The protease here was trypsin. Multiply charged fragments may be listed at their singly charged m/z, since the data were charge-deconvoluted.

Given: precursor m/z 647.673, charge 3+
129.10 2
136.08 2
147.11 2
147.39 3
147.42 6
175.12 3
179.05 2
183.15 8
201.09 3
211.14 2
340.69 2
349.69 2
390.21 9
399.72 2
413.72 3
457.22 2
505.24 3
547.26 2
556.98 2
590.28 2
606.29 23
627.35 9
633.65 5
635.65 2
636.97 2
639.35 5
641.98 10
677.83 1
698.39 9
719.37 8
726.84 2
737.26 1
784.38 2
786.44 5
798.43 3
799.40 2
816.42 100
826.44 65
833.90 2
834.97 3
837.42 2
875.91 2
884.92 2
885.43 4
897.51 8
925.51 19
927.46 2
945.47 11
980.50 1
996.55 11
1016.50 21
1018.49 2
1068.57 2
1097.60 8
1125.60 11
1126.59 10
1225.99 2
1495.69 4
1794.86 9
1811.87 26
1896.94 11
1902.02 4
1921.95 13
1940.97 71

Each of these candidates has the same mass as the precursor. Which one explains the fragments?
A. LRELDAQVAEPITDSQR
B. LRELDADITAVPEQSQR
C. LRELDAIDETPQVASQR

The answer is LRELDAQVAEPITDSQR, option A.

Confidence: almost certain
Fragment annotation:
816.42 y7
826.44 b7
606.29 y5
1016.50 y9
925.51 b8
1125.60 b10
945.47 y8
996.55 b9
390.21 y3
698.39 b6
627.35 b5
719.37 y6
897.51 a8
183.15 int PI-CO
1097.60 a10
175.12 y1
201.09 int AE
505.24 y4
413.72 b7²⁺
927.46 y8-H2O
799.40 y7-NH3
211.14 int PI
349.69 b6²⁺
340.69 b6-H2O²⁺